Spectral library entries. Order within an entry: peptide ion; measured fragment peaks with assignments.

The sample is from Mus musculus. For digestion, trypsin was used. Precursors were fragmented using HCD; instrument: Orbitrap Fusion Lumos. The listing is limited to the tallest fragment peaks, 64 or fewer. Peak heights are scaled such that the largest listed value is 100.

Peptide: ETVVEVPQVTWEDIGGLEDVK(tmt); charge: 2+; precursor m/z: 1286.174
171.15(10) "internal-VV-CO"
178.20(36)
178.21(42)
183.11(11) "internal-TV-H2O"
195.08(11)
198.12(6) "internal-PQ-CO"
199.14(10) "internal-VV"
201.12(20) "internal-TV"
213.09(36) "b2-H2O"
226.12(71) "internal-PQ"
229.12(50) "internal-VE"
230.17(27) "tag ion"
231.10(14) "b2"
284.16(6)
288.13(8) "internal-TW"
294.14(13)
300.19(6) "internal-TVV"
312.15(74) "b3-H2O"
324.12(7)
325.19(35) "internal-VPQ"
328.19(23) "internal-VVE"
330.17(44) "b3"
340.15(6) "internal-EDI-H2O"
358.16(14) "internal-EDI"
376.28(67) "y1"
383.23(15)
401.24(8) "a4"
408.22(11)
411.22(26) "b4-H2O"
413.20(7)
423.19(10)
426.23(12) "internal-PQVT"
429.23(31) "b4"
441.20(30)
459.21(10)
475.34(100) "y2"
489.25(9)
530.28(8) "a5"
532.20(6) "internal-TWED"
540.27(29) "b5-H2O"
558.28(17) "b5"
590.37(32) "y3"
594.30(5)
719.41(26) "y4"
741.36(8) "internal-PQVTWE"
788.41(7)
832.50(13) "y5"
856.38(20)
889.52(23) "y6"
946.54(94) "y7"
1059.62(52) "y8"
1174.65(31) "y9"
1203.55(8)
1303.69(28) "y10"
1489.77(24) "y11"
1490.77(29) "y11 isotope"
1573.81(6)
1590.82(23) "y12"
1591.82(36) "y12 isotope"
1689.89(10) "y13"
1690.89(13) "y13 isotope"
1897.99(7) "y15-NH3"
1915.00(19) "y15"
1916.00(51)
P(correct): 99%

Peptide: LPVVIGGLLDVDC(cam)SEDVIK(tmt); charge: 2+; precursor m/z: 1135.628
169.13(38) "internal-PV-CO"
178.20(57)
178.21(10)
183.15(32) "a2"
185.16(6) "internal-VI-CO"
197.13(72) "internal-PV"
211.14(71) "b2"
213.16(8) "internal-VI"
228.13(17) "internal-IGG"
230.17(38) "tag ion"
268.20(5)
292.20(14) "b3-H2O"
296.20(100) "internal-PVV"
310.21(74) "b3"
313.22(14)
327.20(6) "internal-VIGG"
341.22(14) "internal-IGGL"
376.28(97) "y1"
378.28(7)
381.29(56) "a4"
395.27(6)
409.28(70) "b4"
410.24(9)
424.26(5)
438.31(5)
440.29(7)
454.30(6)
456.25(8)
466.30(6) "internal-PVVIG"
477.34(10)
489.36(55) "y2"
494.37(13) "a5"
522.37(8) "b5"
523.32(11) "internal-PVVIGG"
555.31(5)
588.43(73) "y3"
607.17(6)
608.41(12) "a7"
636.41(16) "b7"
703.45(30) "y4"
706.23(6)
721.50(7) "a8"
749.49(7) "b8"
832.50(15) "y5"
919.53(23) "y6"
1062.54(7) "y7-NH3"
1079.56(44) "y7"
1177.57(5)
1194.59(44) "y8"
1293.65(26) "y9"
1294.66(30) "y9 isotope"
1408.68(27) "y10"
1409.68(33) "y10 isotope"
1521.77(23) "y11"
1522.77(36) "y11 isotope"
1635.85(9)
1691.87(8) "y13"
1692.87(18)
1731.87(6) "y14-NH3"
1748.89(23) "y14"
1749.89(50)
1861.97(7) "y15"
1862.97(22)
1962.05(6)
P(correct): 99%

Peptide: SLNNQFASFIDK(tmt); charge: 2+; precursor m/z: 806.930
120.08(6) "imm(F)"
132.08(4)
173.13(32) "a2"
178.20(11)
184.07(6)
201.10(4) "internal-NN-CO"
201.12(14) "b2"
212.07(8)
226.08(5)
228.13(4) "internal-LN"
229.09(18) "internal-NN"
230.17(41) "tag ion"
243.11(10) "internal-NQ"
246.12(6)
275.18(3)
288.13(5) "internal-FAS-H2O"
297.16(3) "b3-H2O"
306.15(3) "internal-FAS"
315.17(7) "b3"
323.10(11)
325.15(4)
328.13(3)
330.27(3)
340.13(12)
357.15(15) "internal-NNQ"
373.15(3)
376.28(100) "y1"
384.19(7)
390.18(5) "internal-NQF"
394.17(3)
412.18(10) "b4-NH3"
425.15(3)
429.21(12) "b4"
436.18(3)
442.17(6)
446.24(3)
459.20(3)
470.17(4)
487.19(4)
491.30(64) "y2"
504.22(4) "internal-NNQF"
505.20(4)
522.23(4)
523.22(8)
540.24(10) "b5-NH3"
557.27(8) "b5"
604.39(55) "y3"
625.26(4)
642.29(4)
659.31(3)
670.28(3)
687.31(3) "b6-NH3"
751.46(51) "y4"
820.48(6) "y5-H2O"
838.49(92) "y5"
891.51(9) "y6-H2O"
909.52(93) "y6"
919.51(4)
1038.58(5) "y7-H2O"
1056.59(62) "y7"
1066.58(4)
1167.62(7) "y8-NH3"
1184.65(9) "y8"
1298.69(4) "y9"
P(correct): 99%

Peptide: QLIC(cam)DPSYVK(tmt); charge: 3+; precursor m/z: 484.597
120.08(2)
133.04(4) "imm(C(cam))"
136.08(61) "imm(Y)"
157.10(3) "internal-PS-CO"
167.08(3) "internal-PS-H2O"
175.12(3)
178.20(10)
178.21(4)
185.06(3)
185.09(4) "internal-PS"
196.14(7)
197.13(9)
201.12(7)
214.15(12) "a2"
224.14(9) "b2-H2O"
225.12(2) "b2-NH3"
229.12(8)
230.06(3)
230.17(16) "tag ion"
235.14(5)
237.17(3)
242.15(9) "b2"
274.12(3) "internal-IC(cam)"
276.06(17) "internal-C(cam)D"
282.11(3)
285.69(8)
286.14(10)
298.14(3)
310.21(3)
331.25(3)
337.22(5) "b3-H2O"
338.21(5) "b3-NH3"
355.23(8) "b3"
359.25(3) "y1-NH3"
375.27(2)
376.28(100) "y1"
385.26(2)
389.15(9) "internal-IC(cam)D"
406.24(3)
442.14(3)
472.29(4)
473.33(20)
475.34(60) "y2"
497.25(3) "b4-H2O"
505.32(2)
515.26(3) "b4"
521.27(2)
570.38(16)
572.36(3)
612.28(23) "b5-H2O"
630.29(6) "b5"
638.41(24) "y3"
652.39(4)
687.39(4)
707.43(2) "y4-H2O"
723.42(2)
725.44(8) "y4"
735.42(5)
778.35(4)
794.46(2)
795.46(3)
796.37(3) "b7-H2O"
797.47(3)
822.49(3) "y5"
P(correct): 99%

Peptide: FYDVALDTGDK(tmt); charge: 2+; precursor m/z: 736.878
120.08(85) "imm(F)"
136.08(45) "imm(Y)"
157.13(6) "internal-AL-CO"
170.08(6)
171.11(4) "internal-VA"
178.20(13)
185.13(3) "internal-AL"
187.11(17) "internal-DV-CO"
191.12(8)
198.08(10)
215.10(18) "internal-DV"
217.08(3) "internal-DT"
219.11(7)
230.17(52) "tag ion"
251.10(3) "internal-YD-CO"
279.10(22) "internal-YD"
283.14(88) "a2"
286.14(20) "internal-DVA"
300.16(4) "internal-ALD"
309.16(4)
311.14(29) "b2"
312.12(6)
330.27(4)
350.17(4)
354.18(3)
376.28(93) "y1"
378.17(14) "internal-YDV"
381.14(3)
399.22(3) "internal-DVAL"
409.14(5)
426.17(100) "b3"
427.15(7)
433.21(3)
449.20(6) "internal-YDVA"
452.18(7)
480.21(3)
491.30(20) "y2"
494.23(4)
497.20(6)
497.24(8) "a4"
502.16(3)
520.17(3)
525.23(3) "b4"
548.32(44) "y3"
551.25(3)
605.35(4)
620.35(4)
621.35(4)
631.36(5) "y4-H2O"
649.37(86) "y4"
691.38(12)
746.39(12) "y5-H2O"
747.37(3) "y5-NH3"
764.40(90) "y5"
804.47(8)
805.47(10)
859.47(7) "y6-H2O"
877.48(62) "y6"
918.55(3)
930.51(7) "y7-H2O"
948.52(66) "y7"
1047.59(11) "y8"
1144.60(3) "y9-H2O"
1162.61(15) "y9"
P(correct): 99%